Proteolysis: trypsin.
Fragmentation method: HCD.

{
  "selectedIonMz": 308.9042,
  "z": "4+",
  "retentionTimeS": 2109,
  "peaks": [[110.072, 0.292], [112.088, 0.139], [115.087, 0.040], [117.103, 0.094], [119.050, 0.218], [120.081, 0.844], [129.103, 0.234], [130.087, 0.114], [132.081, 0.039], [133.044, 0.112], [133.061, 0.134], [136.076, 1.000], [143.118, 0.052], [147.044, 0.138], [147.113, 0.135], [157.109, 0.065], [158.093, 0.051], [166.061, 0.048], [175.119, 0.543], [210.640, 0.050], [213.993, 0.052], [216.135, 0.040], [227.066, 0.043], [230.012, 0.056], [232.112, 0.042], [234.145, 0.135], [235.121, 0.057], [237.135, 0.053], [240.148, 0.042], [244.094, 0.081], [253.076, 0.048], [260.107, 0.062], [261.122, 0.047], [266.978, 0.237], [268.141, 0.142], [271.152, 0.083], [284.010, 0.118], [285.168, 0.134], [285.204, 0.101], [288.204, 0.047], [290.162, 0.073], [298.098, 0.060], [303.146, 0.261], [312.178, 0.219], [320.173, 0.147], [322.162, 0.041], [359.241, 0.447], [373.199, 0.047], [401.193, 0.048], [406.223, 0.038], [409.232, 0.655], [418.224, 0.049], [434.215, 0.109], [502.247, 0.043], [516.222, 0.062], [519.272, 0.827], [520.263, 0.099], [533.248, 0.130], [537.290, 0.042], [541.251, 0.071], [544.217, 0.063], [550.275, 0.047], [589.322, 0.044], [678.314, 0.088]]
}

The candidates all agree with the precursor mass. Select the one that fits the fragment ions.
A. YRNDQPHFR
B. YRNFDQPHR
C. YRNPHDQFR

Option B.

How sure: 99%
Peak labels:
m/z 110.07: imm H
m/z 112.09: imm R-NH3
m/z 120.08: imm F
m/z 136.08: imm Y
m/z 157.11: y1-H2O
m/z 158.09: y1-NH3
m/z 175.12: y1
m/z 235.12: internal PH
m/z 244.09: internal DQ
m/z 268.14: y8(4+)
m/z 271.15: internal RN
m/z 303.15: b2-NH3
m/z 312.18: y2
m/z 320.17: b2
m/z 406.22: a3
m/z 409.23: y3
m/z 418.22: internal RNF
m/z 434.22: b3
m/z 520.26: y4-NH3
m/z 533.25: internal RNFD
m/z 537.29: y4